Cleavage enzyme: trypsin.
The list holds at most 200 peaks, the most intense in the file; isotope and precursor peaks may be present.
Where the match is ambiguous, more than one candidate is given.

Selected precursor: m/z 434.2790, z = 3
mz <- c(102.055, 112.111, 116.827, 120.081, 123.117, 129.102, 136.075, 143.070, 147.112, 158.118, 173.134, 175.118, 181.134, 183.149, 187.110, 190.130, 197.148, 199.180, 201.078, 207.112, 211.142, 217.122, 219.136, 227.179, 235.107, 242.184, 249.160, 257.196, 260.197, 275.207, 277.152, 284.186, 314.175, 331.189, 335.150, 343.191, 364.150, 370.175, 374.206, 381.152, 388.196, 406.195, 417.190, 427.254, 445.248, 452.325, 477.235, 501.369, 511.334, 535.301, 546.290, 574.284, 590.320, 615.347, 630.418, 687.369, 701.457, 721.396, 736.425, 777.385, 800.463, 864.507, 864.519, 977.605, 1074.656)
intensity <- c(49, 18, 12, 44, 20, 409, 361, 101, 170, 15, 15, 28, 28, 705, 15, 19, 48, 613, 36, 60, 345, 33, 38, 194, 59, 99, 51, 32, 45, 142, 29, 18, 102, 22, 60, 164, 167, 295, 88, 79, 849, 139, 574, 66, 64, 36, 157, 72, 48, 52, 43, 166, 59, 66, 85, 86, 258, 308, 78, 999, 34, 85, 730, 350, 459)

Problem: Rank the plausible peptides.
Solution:
#1 ILPLYAEILKK - 99%

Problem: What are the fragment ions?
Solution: 102.055: immonium E, 129.102: y1-H2O, 136.075: immonium Y, 147.112: y1, 199.180: a2, 227.179: b2, 257.196: y2-H2O, 275.207: y2, 364.150: YAE internal, 374.206: PLY internal, 427.254: AEIL internal, 445.248: PLYA internal, 477.235: LYAE internal, 501.369: y4, 574.284: PLYAE internal, 630.418: y5, 687.369: PLYAEI internal, 701.457: y6, 800.463: b7, 864.519: y7, 977.605: y8, 1074.656: y9

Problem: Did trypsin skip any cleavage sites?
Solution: Cleavage was missed after K10, for a total of 1.